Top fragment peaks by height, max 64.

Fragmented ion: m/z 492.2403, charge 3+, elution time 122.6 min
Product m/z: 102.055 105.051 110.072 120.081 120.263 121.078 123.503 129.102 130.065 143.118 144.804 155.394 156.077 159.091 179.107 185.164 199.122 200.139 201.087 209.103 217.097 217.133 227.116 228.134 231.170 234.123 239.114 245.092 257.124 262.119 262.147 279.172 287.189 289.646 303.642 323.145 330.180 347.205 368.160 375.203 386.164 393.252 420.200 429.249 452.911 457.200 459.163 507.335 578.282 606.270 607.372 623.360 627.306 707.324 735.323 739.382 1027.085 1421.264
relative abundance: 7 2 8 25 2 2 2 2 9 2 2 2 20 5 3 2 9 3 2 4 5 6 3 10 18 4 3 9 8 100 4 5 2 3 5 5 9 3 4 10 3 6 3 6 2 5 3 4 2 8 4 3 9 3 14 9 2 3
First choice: HAGGPWELGLAETH
Confidence: confident
Chemical formula: C66H95N19O20
Calculated monoisotopic mass: 1473.7001 Da
Mass error: -0.7 ppm
Explained intensity: 28%
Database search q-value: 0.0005
Protein match: glutamate synthase (ferredoxin) (LOC112286024, A0A7I4EPB0)
Organism: Physcomitrium patens
Peptide ends: one end was not made by the enzyme
Order not shown by the fragments: H1-A2, G9-L10
Peak annotations: imm. E 102.055 | imm. H 110.072 | y1 156.077 | imm. W 159.091 | b2 209.103 | y2-H2O 239.114 | y2 257.124 | b6++ 303.642 | b4 323.145 | b7++ 368.160 | y3 386.164 | b5 420.200 | y4 457.200 | a6 578.282 | b6 606.270 | y6 627.306 | a7 707.324 | b7 735.323

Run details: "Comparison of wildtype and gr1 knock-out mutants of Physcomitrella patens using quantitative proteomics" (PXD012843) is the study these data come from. organism=Physcomitrium patens. The sample: material: protonema; treatment: low light; mixed genotypes: wild type background (plastid roGFP2 sensor line) and gr1 knockout. The digest was prepared with trypsin. How were the spectra acquired? On Q Exactive, using HCD.